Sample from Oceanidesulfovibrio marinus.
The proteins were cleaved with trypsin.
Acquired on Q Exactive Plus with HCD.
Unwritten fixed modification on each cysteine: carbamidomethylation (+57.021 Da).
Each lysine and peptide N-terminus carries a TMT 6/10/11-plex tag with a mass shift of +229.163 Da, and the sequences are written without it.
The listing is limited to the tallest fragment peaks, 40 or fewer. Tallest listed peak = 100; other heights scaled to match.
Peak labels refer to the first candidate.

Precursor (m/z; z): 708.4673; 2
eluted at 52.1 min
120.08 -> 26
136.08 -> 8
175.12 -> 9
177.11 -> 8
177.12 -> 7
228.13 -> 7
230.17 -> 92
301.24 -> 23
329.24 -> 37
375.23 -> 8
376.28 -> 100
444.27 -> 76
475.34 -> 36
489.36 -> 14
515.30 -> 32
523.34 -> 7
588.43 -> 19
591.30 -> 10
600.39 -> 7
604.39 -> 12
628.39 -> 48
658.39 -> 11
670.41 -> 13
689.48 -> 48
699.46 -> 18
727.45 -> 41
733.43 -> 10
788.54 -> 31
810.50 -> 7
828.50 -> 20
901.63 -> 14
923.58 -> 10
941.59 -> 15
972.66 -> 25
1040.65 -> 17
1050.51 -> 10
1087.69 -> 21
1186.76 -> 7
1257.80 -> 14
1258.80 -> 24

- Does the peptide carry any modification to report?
  None to report.

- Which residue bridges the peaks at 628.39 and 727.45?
  They sit 99.06 apart, and that matches valine (V) (residue mass 99.07).

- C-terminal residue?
  Lysine, symbol K.

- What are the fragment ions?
  - y1, 376.28
- y2, 475.34
- y3, 588.43
- y4, 689.48
- y5, 788.54
- y6, 901.63
- y7, 972.66
- y8, 1087.69
- b1, 329.24
- b2, 444.27
- b3, 515.30
- b4, 628.39
- b5, 727.45
- b6, 828.50
- b7, 941.59
- b8, 1040.65
- b6-H2O, 810.50
- b7-H2O, 923.58
- a1, 301.24
- a4, 600.39
- prec-H2O++, 699.46
- intact tag, 230.17

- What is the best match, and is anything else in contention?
  1) VDALVTLVK (confidence 99%)